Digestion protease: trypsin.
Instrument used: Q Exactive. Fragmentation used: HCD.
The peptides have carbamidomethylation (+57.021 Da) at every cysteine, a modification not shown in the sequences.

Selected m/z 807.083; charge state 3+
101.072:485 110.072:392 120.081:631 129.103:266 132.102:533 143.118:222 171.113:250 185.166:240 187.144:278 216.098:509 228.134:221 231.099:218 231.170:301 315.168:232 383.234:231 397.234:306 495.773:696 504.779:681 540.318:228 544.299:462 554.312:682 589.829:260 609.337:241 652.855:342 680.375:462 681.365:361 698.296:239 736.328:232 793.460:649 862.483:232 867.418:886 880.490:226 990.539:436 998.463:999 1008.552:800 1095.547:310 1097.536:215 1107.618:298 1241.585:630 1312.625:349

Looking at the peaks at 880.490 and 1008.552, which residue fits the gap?
Gap of 128.062 observed, consistent with residue mass 128.059 for glutamine (Q).

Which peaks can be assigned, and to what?
132.102 is y1 +L; 231.170 is y2 +V; 544.299 is y5 +PSE; 681.365 is y6 +H; 867.418 is y8 +GE; 998.463 is y9 +M; 1097.536 is y10 +V; 1241.585 is y12 +GS; 1312.625 is y13 +A; 609.337 is b6; 680.375 is b7 +A; 793.460 is b8 +L; 397.234 is b8++; 880.490 is b9 +S; 1008.552 is b10 +Q; 504.779 is b10++; 1107.618 is b11 +V; 554.312 is b11++; 589.829 is b12++ +A; 862.483 is b9-H2O; 990.539 is b10-H2O; 495.773 is b10-H2O++; 652.855 is b14-H2O++; 187.144 is a2; 143.118 is internal GL-CO; 171.113 is internal GL; 216.098 is internal SQ; 228.134 is internal QV; 315.168 is internal SQV; 101.072 is immonium Q; 110.072 is immonium H

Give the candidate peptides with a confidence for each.
TLSHGLALSQVAGSVMGEHPSEVL (very high)

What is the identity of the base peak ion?
m/z: 998.463 | Ion: y9 | Description: the last 9 residues (MGEHPSEVL), charge 1+

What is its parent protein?
Myb-like domain-containing protein (AXG93_1712s1700, A0A176VYY8), residues 224 to 247; the same sequence is also encoded elsewhere (other genes: 1).

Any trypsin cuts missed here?
None were missed.